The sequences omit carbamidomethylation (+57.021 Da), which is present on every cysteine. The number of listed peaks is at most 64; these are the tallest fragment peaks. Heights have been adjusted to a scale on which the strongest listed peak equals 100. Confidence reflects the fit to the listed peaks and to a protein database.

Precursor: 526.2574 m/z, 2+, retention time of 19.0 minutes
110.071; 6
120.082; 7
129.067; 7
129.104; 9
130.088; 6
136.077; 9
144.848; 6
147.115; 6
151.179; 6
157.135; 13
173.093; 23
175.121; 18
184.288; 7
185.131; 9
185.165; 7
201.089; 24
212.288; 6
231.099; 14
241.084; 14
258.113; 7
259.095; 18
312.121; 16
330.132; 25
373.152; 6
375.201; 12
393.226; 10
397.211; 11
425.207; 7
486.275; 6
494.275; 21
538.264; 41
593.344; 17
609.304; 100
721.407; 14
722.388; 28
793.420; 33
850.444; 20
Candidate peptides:
1. EEAIAYAER, 99%
Mods: none; Explained intensity: 69%; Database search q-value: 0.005; Precursor neutral mass: 1050.500 Da; Stretches of unproven order: A7-E8
Fragment annotation: 136.077 = immonium Y; 157.135 = internal AI-CO; 173.093 = internal EA-CO; 175.121 = y1; 185.131 = internal AI; 201.089 = internal EA; 231.099 = a2; 241.084 = b2-H2O; 259.095 = b2; 312.121 = b3-H2O; 330.132 = b3; 375.201 = y3; 425.207 = b4-H2O; 538.264 = y4; 609.304 = y5; 722.388 = y6; 793.420 = y7

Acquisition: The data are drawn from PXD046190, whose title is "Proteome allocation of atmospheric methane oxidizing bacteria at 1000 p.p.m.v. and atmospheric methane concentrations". Organisms in this study: Methylocystis rosea SV97 and Methylocapsa palsarum. Sample conditions: strain: MG08; material: cells from filter culture. Cleaved with trypsin. Fragmentation was carried out by HCD, with Orbitrap Exploris 480 as the instrument.